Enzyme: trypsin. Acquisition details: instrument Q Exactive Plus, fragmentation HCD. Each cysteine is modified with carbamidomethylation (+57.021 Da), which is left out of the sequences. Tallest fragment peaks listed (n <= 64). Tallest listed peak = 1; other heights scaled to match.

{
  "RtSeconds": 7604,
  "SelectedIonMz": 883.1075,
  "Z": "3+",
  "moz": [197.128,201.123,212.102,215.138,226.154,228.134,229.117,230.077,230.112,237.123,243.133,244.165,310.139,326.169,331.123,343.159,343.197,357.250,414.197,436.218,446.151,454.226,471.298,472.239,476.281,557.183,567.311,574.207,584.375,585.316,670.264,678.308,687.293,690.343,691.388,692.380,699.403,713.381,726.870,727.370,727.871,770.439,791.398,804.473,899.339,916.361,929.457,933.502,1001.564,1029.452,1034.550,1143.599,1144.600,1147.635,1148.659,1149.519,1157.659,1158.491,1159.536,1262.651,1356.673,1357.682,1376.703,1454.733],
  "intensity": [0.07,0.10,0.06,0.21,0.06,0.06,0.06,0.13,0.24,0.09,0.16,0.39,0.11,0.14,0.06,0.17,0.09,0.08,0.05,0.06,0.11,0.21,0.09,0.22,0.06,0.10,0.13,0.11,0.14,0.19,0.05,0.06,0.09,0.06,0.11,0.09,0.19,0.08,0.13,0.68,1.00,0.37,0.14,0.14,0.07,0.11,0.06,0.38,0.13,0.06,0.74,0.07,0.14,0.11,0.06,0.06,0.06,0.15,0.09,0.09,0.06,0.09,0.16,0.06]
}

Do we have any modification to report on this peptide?
Modifications to report: none.

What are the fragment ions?
244.165 = y2 +PK, 357.250 = y3 +L, 584.375 = y5 +LN, 699.403 = y6 +D, 770.439 = y7 +A, 933.502 = y8 +Y, 1034.550 = y9 +T, 1147.635 = y10 +I, 1262.651 = y11 +D, 1376.703 = y12 +N, 243.133 = b2 +EI, 472.239 = b4 +TQ, 713.381 = b6 +IQ, 929.457 = b8 +DT, 226.154 = y2-H2O, 326.169 = b3-H2O, 454.226 = b4-H2O, 567.311 = b5-H2O, 215.138 = a2, 201.123 = int DI-CO, 212.102 = int TQ-H2O, 228.134 = int IN, 229.117 = int DI, 230.077 = int ND, 230.112 = int TQ, 331.123 = int DTN, 343.159 = int NDI, 343.197 = int ITQ, 414.197 = int ADLN, 446.151 = int DTND

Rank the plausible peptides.
EITQIQDTNDINDITYADLNLPK - 99%

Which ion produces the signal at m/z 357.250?
It is y3 at m/z 357.250: the last 3 residues (LPK), charge 1+.

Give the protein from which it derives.
Tyrosine-protein phosphatase non-receptor type substrate 1 (Ptpns1, Q2M4I8), residues 421 to 443; it is shared, with other genes numbering 1.

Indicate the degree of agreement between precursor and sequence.
The theoretical value, m/z 883.1081, yields a relative error of -0.7 ppm.

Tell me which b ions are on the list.
b2, b4, b6 and b8.